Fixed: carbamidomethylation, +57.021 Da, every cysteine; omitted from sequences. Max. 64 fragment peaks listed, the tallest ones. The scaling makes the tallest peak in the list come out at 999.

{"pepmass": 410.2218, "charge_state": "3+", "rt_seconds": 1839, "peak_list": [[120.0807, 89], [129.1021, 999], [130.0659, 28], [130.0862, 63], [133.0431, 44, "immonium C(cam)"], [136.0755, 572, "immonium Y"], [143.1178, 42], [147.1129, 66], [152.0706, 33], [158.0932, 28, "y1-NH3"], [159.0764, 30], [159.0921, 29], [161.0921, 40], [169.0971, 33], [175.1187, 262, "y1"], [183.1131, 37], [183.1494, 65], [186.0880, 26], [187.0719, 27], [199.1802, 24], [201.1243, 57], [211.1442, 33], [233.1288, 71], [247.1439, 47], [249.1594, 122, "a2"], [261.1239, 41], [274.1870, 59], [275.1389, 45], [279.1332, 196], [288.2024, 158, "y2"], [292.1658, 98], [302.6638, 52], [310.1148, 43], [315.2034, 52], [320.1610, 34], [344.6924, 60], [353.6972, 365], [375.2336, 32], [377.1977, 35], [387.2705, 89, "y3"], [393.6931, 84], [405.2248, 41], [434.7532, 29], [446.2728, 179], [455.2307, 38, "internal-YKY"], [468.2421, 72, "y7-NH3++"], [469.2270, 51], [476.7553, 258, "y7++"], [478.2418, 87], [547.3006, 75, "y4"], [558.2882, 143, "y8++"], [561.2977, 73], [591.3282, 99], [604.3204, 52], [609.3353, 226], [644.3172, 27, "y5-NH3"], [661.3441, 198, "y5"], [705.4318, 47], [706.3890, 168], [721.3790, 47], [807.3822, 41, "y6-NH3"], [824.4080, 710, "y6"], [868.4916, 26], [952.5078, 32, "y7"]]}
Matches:
1. LYKYNCVIR | confident
Mods: only the fixed ones | Molecular formula: C56H89N15O14S | Monoisotopic mass: 1227.6434 Da | Mass error: +0.1 ppm | Share of listed intensity explained: 41% | From protein: Cystatin fetuin-B-type domain-containing protein (A0A8P4G3X5) | Protein's organism: Dicentrarchus labrax | Observed mass: 1227.644 Da | Order taken from the database: none

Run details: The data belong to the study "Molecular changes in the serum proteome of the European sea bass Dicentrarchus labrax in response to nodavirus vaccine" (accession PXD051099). The analysed material came from Dicentrarchus labrax. Experimental condition: material: blood serum. Digest: trypsin. Spectrometer: Orbitrap Exploris 480.